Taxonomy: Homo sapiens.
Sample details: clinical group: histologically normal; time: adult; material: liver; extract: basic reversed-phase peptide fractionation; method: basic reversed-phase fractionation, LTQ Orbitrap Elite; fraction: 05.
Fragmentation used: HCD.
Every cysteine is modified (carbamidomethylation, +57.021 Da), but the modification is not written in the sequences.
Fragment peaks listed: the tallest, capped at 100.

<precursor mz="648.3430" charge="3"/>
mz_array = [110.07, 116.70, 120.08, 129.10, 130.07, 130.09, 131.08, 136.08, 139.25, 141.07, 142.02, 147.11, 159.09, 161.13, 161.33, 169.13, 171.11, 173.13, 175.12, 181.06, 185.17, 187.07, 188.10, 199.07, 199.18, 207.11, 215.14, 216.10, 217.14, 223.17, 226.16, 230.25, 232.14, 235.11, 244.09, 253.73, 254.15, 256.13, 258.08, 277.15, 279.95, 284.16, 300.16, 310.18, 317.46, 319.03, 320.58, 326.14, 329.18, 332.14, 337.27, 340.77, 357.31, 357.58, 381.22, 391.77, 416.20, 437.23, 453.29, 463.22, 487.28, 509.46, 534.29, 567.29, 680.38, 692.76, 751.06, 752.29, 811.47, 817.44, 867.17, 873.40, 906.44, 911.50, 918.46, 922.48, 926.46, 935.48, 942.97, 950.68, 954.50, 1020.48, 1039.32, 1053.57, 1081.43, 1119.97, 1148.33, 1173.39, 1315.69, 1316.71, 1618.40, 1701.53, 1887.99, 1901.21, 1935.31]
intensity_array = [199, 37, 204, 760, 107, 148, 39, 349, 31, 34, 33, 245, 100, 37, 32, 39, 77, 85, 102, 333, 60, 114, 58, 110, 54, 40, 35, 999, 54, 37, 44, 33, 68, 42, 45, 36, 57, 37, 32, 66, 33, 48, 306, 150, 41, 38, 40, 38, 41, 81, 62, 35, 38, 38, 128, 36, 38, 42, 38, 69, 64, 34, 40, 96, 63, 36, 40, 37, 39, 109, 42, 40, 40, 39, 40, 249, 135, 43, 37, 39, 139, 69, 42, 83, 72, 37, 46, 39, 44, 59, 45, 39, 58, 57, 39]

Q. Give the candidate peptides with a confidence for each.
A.
1. SQIGELYVVHHLWAYK (prob. 0.99)

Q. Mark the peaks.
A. 110.07 imm. H | 129.10 y1-H2O+ | 130.09 y1-NH3+ | 136.08 imm. Y | 147.11 y1+ | 159.09 imm. W | 188.10 a2+ | 199.07 b2-NH3+ | 216.10 b2+ | 300.16 internal-IGE | 310.18 y2+ | 329.18 b3+ | 381.22 y3+ | 437.23 internal-HLW | 463.22 internal-GELY | 487.28 internal-VHHL | 567.29 y4+ | 680.38 y5+ | 817.44 y6+ | 954.50 y7+ | 1053.57 y8+

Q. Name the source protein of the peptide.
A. Protein NipSnap homolog 1 (NIPSNAP1, Q9BPW8), residues 223 to 238.

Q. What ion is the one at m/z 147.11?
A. Ion: y1+. m/z: 147.11. Corresponds to the last residue (K), charge 1+.